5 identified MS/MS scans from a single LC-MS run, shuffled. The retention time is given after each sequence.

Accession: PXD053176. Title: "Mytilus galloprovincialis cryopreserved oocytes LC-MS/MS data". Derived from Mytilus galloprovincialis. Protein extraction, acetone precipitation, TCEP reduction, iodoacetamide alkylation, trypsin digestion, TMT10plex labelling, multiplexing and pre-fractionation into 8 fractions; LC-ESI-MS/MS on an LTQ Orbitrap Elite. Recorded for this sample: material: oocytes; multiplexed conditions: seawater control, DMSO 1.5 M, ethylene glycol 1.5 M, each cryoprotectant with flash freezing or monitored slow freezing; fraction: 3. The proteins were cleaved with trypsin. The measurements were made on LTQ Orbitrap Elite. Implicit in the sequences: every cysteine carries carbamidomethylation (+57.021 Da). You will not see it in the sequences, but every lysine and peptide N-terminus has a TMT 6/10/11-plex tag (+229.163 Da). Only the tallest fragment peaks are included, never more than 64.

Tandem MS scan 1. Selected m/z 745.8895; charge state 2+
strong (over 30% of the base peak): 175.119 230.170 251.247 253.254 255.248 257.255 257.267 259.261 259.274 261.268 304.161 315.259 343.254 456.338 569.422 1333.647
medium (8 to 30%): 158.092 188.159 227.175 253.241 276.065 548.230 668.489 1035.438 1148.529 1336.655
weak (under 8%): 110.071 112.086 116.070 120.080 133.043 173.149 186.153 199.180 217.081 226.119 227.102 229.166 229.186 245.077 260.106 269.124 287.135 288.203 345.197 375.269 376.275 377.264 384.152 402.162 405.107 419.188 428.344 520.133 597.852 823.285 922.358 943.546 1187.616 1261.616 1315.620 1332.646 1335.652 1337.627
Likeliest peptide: IILVCDEDER
Estimated confidence: 99%
Annotated peaks:
| m/z | ion |
|---|---|
| 230.17 | tag ion |
| 304.16 | y2 |
| 175.12 | y1 |
| 343.25 | b1 |
| 315.26 | a1 |
| 456.34 | b2 |
| 569.42 | b3 |
| 548.23 | y4 |
| 1035.44 | y8 |
| 1148.53 | y9 |
| 668.49 | b4 |
| 158.09 | y1-NH3 |
| 922.36 | y7 |
| 823.29 | y6 |
| 133.04 | immonium C(cam) |
| 419.19 | y3 |
| 287.14 | y2-NH3 |
| 520.13 | internal CDED |
| 405.11 | internal CDE |
| 1187.62 | b8 |
| 943.55 | b6 |
| 428.34 | a2 |
| 402.16 | y3-NH3 |
| 112.09 | immonium R-NH3 |
tR = 115.8 min

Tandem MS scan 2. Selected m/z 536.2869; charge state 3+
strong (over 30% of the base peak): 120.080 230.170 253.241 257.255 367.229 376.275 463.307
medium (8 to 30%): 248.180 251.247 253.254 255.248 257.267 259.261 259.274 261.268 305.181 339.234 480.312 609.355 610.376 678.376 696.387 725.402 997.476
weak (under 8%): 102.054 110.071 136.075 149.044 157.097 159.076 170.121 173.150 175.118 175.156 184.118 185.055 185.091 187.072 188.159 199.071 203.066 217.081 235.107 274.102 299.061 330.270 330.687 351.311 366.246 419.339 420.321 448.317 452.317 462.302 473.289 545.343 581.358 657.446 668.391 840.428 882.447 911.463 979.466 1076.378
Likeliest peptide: HIESADDFSK
Estimated confidence: 99%
Annotated peaks:
| m/z | ion |
|---|---|
| 367.23 | b1 |
| 463.31 | y2 |
| 230.17 | tag ion |
| 120.08 | immonium F |
| 376.28 | y1 |
| 480.31 | b2 |
| 610.38 | y3 |
| 609.36 | b3 |
| 696.39 | b4 |
| 339.23 | a1 |
| 678.38 | b4-H2O |
| 305.18 | b3++ |
| 725.40 | y4 |
| 997.48 | b7 |
| 235.11 | internal FS |
| 581.36 | a3 |
| 159.08 | internal SA |
| 102.05 | immonium E |
| 840.43 | y5 |
| 110.07 | immonium H |
| 911.46 | y6 |
| 452.32 | a2 |
| 184.12 | b1++ |
| 668.39 | a4 |
| 274.10 | internal SAD |
| 187.07 | internal AD |
| 199.07 | internal ES-H2O |
| 882.45 | b6 |
| 462.30 | b2-H2O |
| 217.08 | internal ES |
| 979.47 | b7-H2O |
tR = 81.8 min

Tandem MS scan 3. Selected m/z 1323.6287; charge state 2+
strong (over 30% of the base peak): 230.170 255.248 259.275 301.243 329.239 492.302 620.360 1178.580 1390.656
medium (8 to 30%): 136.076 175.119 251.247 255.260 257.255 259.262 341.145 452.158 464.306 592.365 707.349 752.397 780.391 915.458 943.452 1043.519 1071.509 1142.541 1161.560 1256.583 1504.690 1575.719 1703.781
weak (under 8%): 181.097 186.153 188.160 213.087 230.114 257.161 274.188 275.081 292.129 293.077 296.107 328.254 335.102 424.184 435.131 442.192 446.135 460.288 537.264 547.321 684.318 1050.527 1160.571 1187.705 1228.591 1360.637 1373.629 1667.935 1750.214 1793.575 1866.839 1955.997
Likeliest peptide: VYQCYQANPDQTLECSSVVR
Estimated confidence: 99%
Annotated peaks:
| m/z | ion |
|---|---|
| 230.17 | tag ion |
| 301.24 | a1 |
| 329.24 | b1 |
| 1178.58 | y10 |
| 1390.66 | y12 |
| 492.30 | b2 |
| 620.36 | b3 |
| 175.12 | y1 |
| 1071.51 | b6 |
| 780.39 | b4 |
| 752.40 | a4 |
| 1256.58 | b8 |
| 1575.72 | y14 |
| 707.35 | y6 |
| 1043.52 | a6 |
| 1703.78 | y15 |
| 136.08 | immonium Y |
| 943.45 | b5 |
| 341.15 | internal PDQ |
| 915.46 | a5 |
| 592.37 | a3 |
| 1504.69 | y13 |
| 452.16 | internal YQC |
| 1142.54 | b7 |
| 1161.56 | y10-NH3 |
| 464.31 | a2 |
| 257.16 | y2-NH3 |
| 230.11 | internal QT |
| 1050.53 | y9 |
| 547.32 | y5 |
| 292.13 | internal YQ |
| 1373.63 | y12-NH3 |
| 460.29 | y4 |
| 1866.84 | y16 |
| 213.09 | internal PD |
| 1160.57 | y10-H2O |
| 442.19 | internal PDQT |
| 335.10 | internal CSS |
| 274.19 | y2 |
| 684.32 | internal PDQTLE |
| 1228.59 | a8 |
tR = 115.9 min

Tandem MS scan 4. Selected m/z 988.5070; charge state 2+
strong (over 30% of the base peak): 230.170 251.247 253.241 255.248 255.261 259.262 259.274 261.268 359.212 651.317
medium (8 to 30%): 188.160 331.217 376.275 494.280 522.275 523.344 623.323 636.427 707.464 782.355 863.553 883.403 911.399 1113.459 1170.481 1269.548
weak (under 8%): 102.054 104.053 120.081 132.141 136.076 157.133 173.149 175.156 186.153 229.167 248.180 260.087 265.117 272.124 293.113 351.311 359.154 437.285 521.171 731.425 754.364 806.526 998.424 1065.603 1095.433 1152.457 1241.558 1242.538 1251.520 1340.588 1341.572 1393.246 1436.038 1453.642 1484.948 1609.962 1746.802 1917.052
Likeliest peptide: EYEMESDGVALFK
Estimated confidence: 99%
Annotated peaks:
| m/z | ion |
|---|---|
| 230.17 | tag ion |
| 651.32 | b3 |
| 359.21 | b1 |
| 1170.48 | b8 |
| 331.22 | a1 |
| 1113.46 | b7 |
| 376.28 | y1 |
| 523.34 | y2 |
| 911.40 | b5 |
| 522.28 | b2 |
| 782.36 | b4 |
| 623.32 | a3 |
| 1269.55 | b9 |
| 707.46 | y4 |
| 863.55 | y6 |
| 636.43 | y3 |
| 883.40 | a5 |
| 494.28 | a2 |
| 1340.59 | b10 |
| 1241.56 | a9 |
| 754.36 | a4 |
| 120.08 | immonium F |
| 136.08 | immonium Y |
| 272.12 | internal DGV |
| 998.42 | b6 |
| 260.09 | internal SDG |
| 1065.60 | y8 |
| 806.53 | y5 |
| 102.05 | immonium E |
| 104.05 | immonium M |
| 359.15 | internal SDGV |
tR = 143.8 min

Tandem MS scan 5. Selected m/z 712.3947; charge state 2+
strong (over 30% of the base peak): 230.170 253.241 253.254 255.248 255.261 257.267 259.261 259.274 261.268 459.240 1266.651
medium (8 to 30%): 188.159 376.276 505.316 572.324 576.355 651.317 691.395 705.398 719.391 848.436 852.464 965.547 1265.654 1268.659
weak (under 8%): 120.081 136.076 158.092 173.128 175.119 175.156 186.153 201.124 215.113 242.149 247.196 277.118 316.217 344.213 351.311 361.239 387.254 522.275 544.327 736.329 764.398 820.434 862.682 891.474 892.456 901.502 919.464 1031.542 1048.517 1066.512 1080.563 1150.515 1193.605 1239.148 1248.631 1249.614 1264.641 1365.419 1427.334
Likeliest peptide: NDLFEAEK
Estimated confidence: 99%
Annotated peaks:
| m/z | ion |
|---|---|
| 230.17 | tag ion |
| 459.24 | b2 |
| 572.32 | b3 |
| 376.28 | y1 |
| 848.44 | b5 |
| 719.39 | b4 |
| 576.36 | y3 |
| 705.40 | y4 |
| 852.46 | y5 |
| 691.40 | a4 |
| 965.55 | y6 |
| 505.32 | y2 |
| 344.21 | b1 |
| 820.43 | a5 |
| 1048.52 | b7 |
| 919.46 | b6 |
| 316.22 | a1 |
| 544.33 | a3 |
| 120.08 | immonium F |
| 891.47 | a6 |
tR = 107.7 min